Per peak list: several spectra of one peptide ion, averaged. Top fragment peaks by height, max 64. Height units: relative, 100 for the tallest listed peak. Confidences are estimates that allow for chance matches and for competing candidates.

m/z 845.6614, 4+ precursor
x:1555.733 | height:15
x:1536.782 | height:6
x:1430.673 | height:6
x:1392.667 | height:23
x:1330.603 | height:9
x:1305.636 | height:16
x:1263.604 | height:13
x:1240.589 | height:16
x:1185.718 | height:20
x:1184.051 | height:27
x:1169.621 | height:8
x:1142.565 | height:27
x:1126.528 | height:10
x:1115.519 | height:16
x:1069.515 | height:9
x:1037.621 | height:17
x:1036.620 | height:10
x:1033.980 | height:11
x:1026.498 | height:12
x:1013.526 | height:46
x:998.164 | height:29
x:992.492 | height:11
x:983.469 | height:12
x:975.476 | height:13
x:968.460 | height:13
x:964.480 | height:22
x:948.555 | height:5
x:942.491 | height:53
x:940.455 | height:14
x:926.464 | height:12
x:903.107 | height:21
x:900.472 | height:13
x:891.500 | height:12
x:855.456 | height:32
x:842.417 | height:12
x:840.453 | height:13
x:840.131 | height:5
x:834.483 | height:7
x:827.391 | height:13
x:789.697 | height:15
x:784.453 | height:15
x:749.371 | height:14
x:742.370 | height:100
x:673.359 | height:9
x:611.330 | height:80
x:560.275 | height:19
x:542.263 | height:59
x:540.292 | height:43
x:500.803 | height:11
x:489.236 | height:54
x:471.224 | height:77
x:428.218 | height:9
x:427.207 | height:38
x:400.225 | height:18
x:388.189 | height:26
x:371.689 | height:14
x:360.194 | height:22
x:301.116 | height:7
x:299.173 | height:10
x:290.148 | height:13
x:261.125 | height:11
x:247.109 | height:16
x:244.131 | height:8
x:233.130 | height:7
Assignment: Q(pyro)YITALNIIHYMHDKYSYEASLMALHDR
Confidence: near certain, 99%
Calculated monoisotopic mass: 3378.6166 Da
Matched intensity: 74%
Cleavages seen: 21 of 27
Source protein: Formate acetyltransferase 1 (pflB, P09373)
Protein positions: 490-517
Species: Escherichia coli
Matched peaks:
x:1555.733 | height:15 | assignment:y13
x:1536.782 | height:6 | assignment:unknown
x:1430.673 | height:6 | assignment:unknown
x:1392.667 | height:23 | assignment:y12
x:1330.603 | height:9 | assignment:unknown
x:1305.636 | height:16 | assignment:y11
x:1263.604 | height:13 | assignment:unknown
x:1240.589 | height:16 | assignment:y20++
x:1185.718 | height:20 | assignment:unknown
x:1184.051 | height:27 | assignment:unknown
x:1169.621 | height:8 | assignment:unknown
x:1142.565 | height:27 | assignment:y10
x:1126.528 | height:10 | assignment:unknown
x:1115.519 | height:16 | assignment:y18++
x:1069.515 | height:9 | assignment:unknown
x:1037.621 | height:17 | assignment:unknown
x:1036.620 | height:10 | assignment:unknown
x:1033.980 | height:11 | assignment:y17++
x:1026.498 | height:12 | assignment:unknown
x:1013.526 | height:46 | assignment:y9
x:998.164 | height:29 | assignment:y25+++
x:992.492 | height:11 | assignment:unknown
x:983.469 | height:12 | assignment:unknown
x:975.476 | height:13 | assignment:unknown
x:968.460 | height:13 | assignment:y16++
x:964.480 | height:22 | assignment:y24+++
x:948.555 | height:5 | assignment:unknown
x:942.491 | height:53 | assignment:y8
x:940.455 | height:14 | assignment:unknown
x:926.464 | height:12 | assignment:unknown
x:903.107 | height:21 | assignment:y22+++
x:900.472 | height:13 | assignment:unknown
x:891.500 | height:12 | assignment:unknown
x:855.456 | height:32 | assignment:y7
x:842.417 | height:12 | assignment:y14++
x:840.453 | height:13 | assignment:unknown
x:840.131 | height:5 | assignment:unknown
x:834.483 | height:7 | assignment:unknown
x:827.391 | height:13 | assignment:y20+++
x:789.697 | height:15 | assignment:unknown
x:784.453 | height:15 | assignment:unknown
x:749.371 | height:14 | assignment:unknown
x:742.370 | height:100 | assignment:y6
x:673.359 | height:9 | assignment:b6
x:611.330 | height:80 | assignment:y5
x:560.275 | height:19 | assignment:b5
x:542.263 | height:59 | assignment:b5-H2O
x:540.292 | height:43 | assignment:y4
x:500.803 | height:11 | assignment:unknown
x:489.236 | height:54 | assignment:b4
x:471.224 | height:77 | assignment:b4-H2O
x:428.218 | height:9 | assignment:y3 isotope
x:427.207 | height:38 | assignment:y3
x:400.225 | height:18 | assignment:internal TALN
x:388.189 | height:26 | assignment:b3
x:371.689 | height:14 | assignment:y6++
x:360.194 | height:22 | assignment:a3
x:301.116 | height:7 | assignment:unknown
x:299.173 | height:10 | assignment:internal ALN
x:290.148 | height:13 | assignment:y2
x:261.125 | height:11 | assignment:unknown
x:247.109 | height:16 | assignment:a2
x:244.131 | height:8 | assignment:internal DK
x:233.130 | height:7 | assignment:unknown

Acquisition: The sample is from Escherichia coli. The method of fragmentation was HCD.